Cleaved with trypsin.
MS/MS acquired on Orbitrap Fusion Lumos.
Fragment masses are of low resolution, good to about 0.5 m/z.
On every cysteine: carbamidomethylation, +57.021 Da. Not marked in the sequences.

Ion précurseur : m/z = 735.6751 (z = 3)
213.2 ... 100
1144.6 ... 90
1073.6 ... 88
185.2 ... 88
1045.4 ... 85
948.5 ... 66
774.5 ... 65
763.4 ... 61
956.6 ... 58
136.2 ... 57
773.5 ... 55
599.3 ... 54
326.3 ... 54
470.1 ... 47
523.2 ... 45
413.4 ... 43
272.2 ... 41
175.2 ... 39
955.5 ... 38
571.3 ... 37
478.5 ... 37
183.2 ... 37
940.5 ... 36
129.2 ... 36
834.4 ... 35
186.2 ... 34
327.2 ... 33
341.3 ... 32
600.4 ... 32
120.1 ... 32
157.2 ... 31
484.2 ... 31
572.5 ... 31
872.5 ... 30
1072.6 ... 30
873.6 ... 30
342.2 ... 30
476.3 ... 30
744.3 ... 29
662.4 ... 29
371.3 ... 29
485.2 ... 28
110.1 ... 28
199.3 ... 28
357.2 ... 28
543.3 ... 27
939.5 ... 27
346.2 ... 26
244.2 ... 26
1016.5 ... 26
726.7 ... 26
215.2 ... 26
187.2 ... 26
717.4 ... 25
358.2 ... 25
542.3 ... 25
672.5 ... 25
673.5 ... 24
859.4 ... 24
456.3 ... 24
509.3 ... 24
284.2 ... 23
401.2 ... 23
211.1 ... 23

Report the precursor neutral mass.
Subtract 1.00728 from the m/z and multiply the result by 3: 2204.003 Da.

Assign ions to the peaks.
  476.3 y4
  662.4 y6
  763.4 y7
  834.4 y8
  948.5 y9
  484.2 b4
  744.3 b6
  859.4 b7
  1045.4 b9
  523.2 b9++
  1144.6 b10
  244.2 y2-H2O
  357.2 y3-H2O
  110.1 immonium H
  120.1 immonium F

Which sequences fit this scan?
CGHELFDGEVINATGETLDK
Confidence: high, 99%

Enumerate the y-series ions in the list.
y4, y6, y7, y8 and y9.